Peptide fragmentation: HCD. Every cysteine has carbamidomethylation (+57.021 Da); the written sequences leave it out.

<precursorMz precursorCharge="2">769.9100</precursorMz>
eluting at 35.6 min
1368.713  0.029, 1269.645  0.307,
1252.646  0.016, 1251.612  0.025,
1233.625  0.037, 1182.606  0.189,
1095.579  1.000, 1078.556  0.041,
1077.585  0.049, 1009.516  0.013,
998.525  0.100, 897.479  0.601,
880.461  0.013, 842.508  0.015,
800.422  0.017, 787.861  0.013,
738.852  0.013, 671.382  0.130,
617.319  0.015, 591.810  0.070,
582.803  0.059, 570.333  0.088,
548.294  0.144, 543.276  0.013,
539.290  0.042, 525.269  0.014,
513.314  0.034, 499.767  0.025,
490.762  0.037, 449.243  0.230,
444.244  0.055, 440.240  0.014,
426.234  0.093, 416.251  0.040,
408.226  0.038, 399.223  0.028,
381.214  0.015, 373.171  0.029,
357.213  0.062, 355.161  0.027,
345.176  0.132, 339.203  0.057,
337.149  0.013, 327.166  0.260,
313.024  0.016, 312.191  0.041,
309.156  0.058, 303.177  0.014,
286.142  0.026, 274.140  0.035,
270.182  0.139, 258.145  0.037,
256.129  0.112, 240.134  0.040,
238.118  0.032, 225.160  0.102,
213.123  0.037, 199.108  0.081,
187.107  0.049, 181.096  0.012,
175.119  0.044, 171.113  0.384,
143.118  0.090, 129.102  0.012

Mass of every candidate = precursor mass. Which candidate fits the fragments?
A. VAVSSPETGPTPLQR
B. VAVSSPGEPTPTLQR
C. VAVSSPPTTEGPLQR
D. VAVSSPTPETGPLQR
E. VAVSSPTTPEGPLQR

Answer: D

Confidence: confident
Fragment assignments: 143.12 [a(2)]; 171.11 [b(2)]; 175.12 [y(1)]; 181.10 [internal PT-H2O]; 187.11 [internal VS]; 199.11 [internal PT]; 238.12 [internal TGP-H2O]; 240.13 [internal AVS-H2O]; 256.13 [internal TGP]; 258.15 [internal AVS]; 270.18 [b(3)]; 274.14 [internal VSS]; 286.14 [internal SPT]; 303.18 [y(2)]; 339.20 [b(4)-H2O]; 345.18 [internal AVSS]; 357.21 [b(4)]; 373.17 [internal SSPT]; 416.25 [a(5)]; 426.23 [b(5)-H2O]; 440.24 [y(8)-H2O 2+]; 444.24 [b(5)]; 449.24 [y(8) 2+]; 490.76 [y(9)-H2O 2+]; 499.77 [y(9) 2+]; 513.31 [y(4)]; 539.29 [y(10)-H2O 2+]; 548.29 [y(10) 2+]; 570.33 [y(5)]; 582.80 [y(11)-H2O 2+]; 591.81 [y(11) 2+]; 671.38 [y(6)]; 800.42 [y(7)]; 897.48 [y(8)]; 998.53 [y(9)]; 1078.56 [y(10)-NH3]; 1095.58 [y(10)]; 1182.61 [y(11)]; 1269.65 [y(12)]; 1368.71 [y(13)]